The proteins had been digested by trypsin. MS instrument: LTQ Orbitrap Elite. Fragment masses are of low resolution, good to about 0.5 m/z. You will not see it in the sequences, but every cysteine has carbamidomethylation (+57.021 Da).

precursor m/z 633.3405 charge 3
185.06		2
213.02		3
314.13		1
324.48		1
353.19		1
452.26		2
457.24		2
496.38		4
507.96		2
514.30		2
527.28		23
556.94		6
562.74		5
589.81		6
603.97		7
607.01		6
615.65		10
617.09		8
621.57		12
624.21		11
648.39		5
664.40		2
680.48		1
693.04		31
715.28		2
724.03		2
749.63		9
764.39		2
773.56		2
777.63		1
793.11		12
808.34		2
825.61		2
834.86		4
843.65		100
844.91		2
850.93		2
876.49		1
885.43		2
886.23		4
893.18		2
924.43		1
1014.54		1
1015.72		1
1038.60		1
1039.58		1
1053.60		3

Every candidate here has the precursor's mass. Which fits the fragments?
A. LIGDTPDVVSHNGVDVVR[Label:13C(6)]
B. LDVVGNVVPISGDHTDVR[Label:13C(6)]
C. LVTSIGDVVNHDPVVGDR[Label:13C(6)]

Which one? C, LVTSIGDVVNHDPVVGDR[Label:13C(6)]. b and y ion matches: 3 for A, 2 for B and 19 for C.

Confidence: firm
Identified fragments:
| m/z | ion |
|---|---|
| 843.65 | y16 2+ |
| 693.04 | y13 2+ |
| 793.11 | y15 2+ or b16-H2O 2+ |
| 749.63 | y14 2+ |
| 607.01 | y11 2+ |
| 648.39 | y6 |
| 562.74 | y16 3+ |
| 496.38 | b5-H2O |
| 213.02 | b2 |
| 893.18 | y17 2+ |
| 514.30 | b5 |
| 664.40 | y12 2+ |
| 1014.54 | y9 |